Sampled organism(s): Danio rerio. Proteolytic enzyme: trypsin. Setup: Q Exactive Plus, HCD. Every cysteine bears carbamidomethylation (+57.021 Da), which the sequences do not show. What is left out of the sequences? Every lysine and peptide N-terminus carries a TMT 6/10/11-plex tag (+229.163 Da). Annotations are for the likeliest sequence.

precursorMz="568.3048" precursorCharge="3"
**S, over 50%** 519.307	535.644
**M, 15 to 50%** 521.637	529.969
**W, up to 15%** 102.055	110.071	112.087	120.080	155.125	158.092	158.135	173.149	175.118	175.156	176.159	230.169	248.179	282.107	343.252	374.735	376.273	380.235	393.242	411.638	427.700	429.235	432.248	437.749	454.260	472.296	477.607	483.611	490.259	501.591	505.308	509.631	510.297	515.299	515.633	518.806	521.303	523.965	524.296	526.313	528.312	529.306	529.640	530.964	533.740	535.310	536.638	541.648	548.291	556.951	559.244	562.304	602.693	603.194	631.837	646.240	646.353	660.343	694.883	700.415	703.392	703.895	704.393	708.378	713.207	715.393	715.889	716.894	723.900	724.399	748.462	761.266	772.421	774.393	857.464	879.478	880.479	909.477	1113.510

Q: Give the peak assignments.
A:
ion	m/z
imm. E	102.055
imm. R-NH3	112.087
imm. F	120.080
y1-NH3	158.092
y1	175.118
whole tag	230.169
b1	343.252
y4-H3PO4++	374.735
b5++	429.235
y5-H3PO4++	432.248
b2	472.296
y6-H3PO4++	510.297
prec-H3PO4+++	535.644
prec-H2O+++	562.304
y8-H3PO4++	631.837
y4-H3PO4	748.462
b5	857.464

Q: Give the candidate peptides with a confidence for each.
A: IENRDS(+79.97)FKR
How sure: very strong

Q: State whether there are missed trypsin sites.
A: Yes, 2: after R4 and K8.

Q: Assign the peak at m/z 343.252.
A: m/z 343.252 is b1: the first residue (I), charge 1+.